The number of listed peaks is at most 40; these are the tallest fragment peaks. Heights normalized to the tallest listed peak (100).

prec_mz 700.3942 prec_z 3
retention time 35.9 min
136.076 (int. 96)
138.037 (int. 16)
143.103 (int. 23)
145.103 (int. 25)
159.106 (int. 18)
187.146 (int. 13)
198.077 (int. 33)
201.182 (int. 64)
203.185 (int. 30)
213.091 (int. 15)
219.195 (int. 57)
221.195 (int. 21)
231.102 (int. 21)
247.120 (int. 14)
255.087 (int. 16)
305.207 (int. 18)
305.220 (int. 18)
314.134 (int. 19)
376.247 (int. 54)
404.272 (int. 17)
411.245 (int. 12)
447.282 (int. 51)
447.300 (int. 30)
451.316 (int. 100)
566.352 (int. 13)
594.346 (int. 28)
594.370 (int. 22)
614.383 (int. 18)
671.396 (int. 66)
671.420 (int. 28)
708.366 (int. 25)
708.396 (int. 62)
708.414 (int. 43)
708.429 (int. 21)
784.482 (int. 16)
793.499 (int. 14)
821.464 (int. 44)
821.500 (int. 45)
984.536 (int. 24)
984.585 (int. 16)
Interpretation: (itraq8)-AAFNLYTETLGYK(itraq8)
P(correct): 0.99
Molecular formula: C84[13C]14H151N21[15N]2O27; Matched intensity: 45%; Precursor neutral mass: 2098.161 Da
Ions assigned: 136.076 is immonium Y; 376.247 is b1+; 447.282 is b2+; 451.316 is y1+; 566.352 is a3+; 594.346 is b3+; 614.383 is y2+; 671.396 is y3+; 708.396 is b4+; 784.482 is y4+; 821.464 is b5+; 984.536 is b6+

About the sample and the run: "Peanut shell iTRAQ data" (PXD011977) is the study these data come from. The sample under study is from Arachis hypogaea. Recorded for this sample: run type: fraction series; material: shell; extract: high-pH reversed-phase peptide fraction; itraq channels: mixed treatment conditions. The sample was digested using trypsin. The mass spectrometer was TripleTOF 5600.